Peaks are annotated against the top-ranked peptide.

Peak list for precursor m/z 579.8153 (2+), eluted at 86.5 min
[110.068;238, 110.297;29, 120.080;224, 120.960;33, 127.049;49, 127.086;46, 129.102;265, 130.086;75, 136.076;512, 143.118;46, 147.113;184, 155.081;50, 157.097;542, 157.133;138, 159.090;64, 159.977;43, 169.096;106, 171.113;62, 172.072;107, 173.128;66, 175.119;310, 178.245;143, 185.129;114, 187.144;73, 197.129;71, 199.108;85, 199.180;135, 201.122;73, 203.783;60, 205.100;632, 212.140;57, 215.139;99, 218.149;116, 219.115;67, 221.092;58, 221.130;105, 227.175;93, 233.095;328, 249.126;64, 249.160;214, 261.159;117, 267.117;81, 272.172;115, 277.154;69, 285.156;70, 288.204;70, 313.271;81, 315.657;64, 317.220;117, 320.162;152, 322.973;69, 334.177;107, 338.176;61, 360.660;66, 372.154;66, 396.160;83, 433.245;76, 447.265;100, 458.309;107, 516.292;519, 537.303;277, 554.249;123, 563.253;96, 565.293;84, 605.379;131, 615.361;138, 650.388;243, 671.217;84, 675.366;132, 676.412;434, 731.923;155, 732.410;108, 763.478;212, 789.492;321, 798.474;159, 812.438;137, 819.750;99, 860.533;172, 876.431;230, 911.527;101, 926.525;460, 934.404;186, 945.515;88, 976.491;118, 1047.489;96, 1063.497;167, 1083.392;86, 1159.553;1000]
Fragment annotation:
m/z 147.113: y1
m/z 218.149: y2
m/z 317.220: y3
m/z 537.303: y5
m/z 650.388: y6
m/z 763.478: y7
m/z 926.525: y8
m/z 233.095: b2
m/z 396.160: b3
m/z 129.102: y1-H2O
m/z 130.086: y1-NH3
m/z 201.122: y2-NH3
m/z 205.100: a2
m/z 320.162: internal GYV
m/z 334.177: internal LGY
m/z 433.245: internal LGYV
m/z 136.076: Y immonium
Candidates:
  TMYLLGYVAK 0.99
Calculated mass: 1157.6155 Da; Error: +0.5 ppm; Bonds covered: 7 of 9; Source protein: Uncharacterized protein (g.41695, A0A1B6FPZ4); Protein positions: 159-168; Observed mass: 1157.616 Da; Residues whose order the peaks leave open: T1-M2, G6-Y7

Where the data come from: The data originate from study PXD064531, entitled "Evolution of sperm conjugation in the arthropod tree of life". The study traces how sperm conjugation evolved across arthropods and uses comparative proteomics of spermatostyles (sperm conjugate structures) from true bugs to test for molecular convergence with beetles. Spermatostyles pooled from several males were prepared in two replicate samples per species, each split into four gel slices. Conditions of this sample: organism: Lepyronia quadrangularis; material: spermatostyles (pooled from several males); extract: SDS-PAGE gel slice, in-gel tryptic digest; fraction: gel slice 2. Enzyme: trypsin. MS/MS acquired on Orbitrap Fusion Lumos.